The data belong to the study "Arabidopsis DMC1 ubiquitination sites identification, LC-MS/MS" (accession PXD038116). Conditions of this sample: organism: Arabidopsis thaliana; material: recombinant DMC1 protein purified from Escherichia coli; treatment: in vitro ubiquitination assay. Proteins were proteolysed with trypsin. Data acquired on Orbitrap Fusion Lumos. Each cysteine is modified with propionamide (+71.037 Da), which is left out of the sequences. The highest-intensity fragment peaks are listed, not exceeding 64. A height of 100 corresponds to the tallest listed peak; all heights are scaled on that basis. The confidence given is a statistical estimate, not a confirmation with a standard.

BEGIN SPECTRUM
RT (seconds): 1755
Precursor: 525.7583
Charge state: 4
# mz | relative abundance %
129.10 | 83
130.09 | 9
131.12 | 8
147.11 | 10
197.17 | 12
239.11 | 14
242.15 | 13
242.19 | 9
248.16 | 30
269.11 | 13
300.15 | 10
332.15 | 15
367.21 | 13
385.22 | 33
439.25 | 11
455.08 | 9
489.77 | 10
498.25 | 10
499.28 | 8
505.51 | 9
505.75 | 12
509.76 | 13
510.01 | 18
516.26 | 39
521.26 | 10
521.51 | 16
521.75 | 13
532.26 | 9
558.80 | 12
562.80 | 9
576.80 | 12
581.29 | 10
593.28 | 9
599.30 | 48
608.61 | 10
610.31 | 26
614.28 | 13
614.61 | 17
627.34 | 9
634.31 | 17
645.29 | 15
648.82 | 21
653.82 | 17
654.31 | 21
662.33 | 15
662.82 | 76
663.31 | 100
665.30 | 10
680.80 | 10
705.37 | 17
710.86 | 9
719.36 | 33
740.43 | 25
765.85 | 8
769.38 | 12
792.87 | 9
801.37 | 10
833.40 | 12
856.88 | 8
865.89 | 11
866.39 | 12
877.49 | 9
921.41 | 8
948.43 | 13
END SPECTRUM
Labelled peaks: 147.11 is y_1+, 248.16 is y_2+, 385.22 is y_3+, 516.26 is y_4+, 332.15 is y_5++, 833.40 is y_7+, 948.43 is y_8+, 680.80 is y_11++, 765.85 is y_13++, 801.37 is y_14++, 865.89 is y_15++, 242.19 is b_2+, 499.28 is b_4+, 627.34 is b_6+, 740.43 is b_7+, 877.49 is b_8+, 439.25 is b_8++, 489.77 is b_9++, 576.80 is b_10++, 634.31 is b_11++, 662.82 is b_12++, 719.36 is b_13++, 129.10 is y_1-H2O+, 130.09 is y_1-NH3+, 367.21 is y_3-H2O+, 498.25 is y_4-H2O+, 599.30 is y_5-CH4SO+, 645.29 is y_5-H2O+, 300.15 is y_5-CH4SO++, 856.88 is y_15-H2O++, 921.41 is y_16-NH3++, 653.82 is b_12-H2O++, 654.31 is b_12-NH3++, 710.86 is b_13-NH3++, 509.76 is precursor-CH4SO++++, 521.26 is precursor-H2O++++, 521.51 is precursor-NH3++++, 239.11 is int(HT), 242.15 is int(LQ), 269.11 is int(MH), 510.01 is precursor-CH4SO++++ iso1, 521.75 is precursor-NH3++++ iso1, 866.39 is y_15++ iso1
Candidate sequences:
- KLQEAGIHTCN[Deamidated]GLM[Oxidation]MHTK, uncertain, 55%
- KLQEAGIHTCN[Deamidated]GLMM[Oxidation]HTK, uncertain, 40%
Observed mass: 2099.004 Da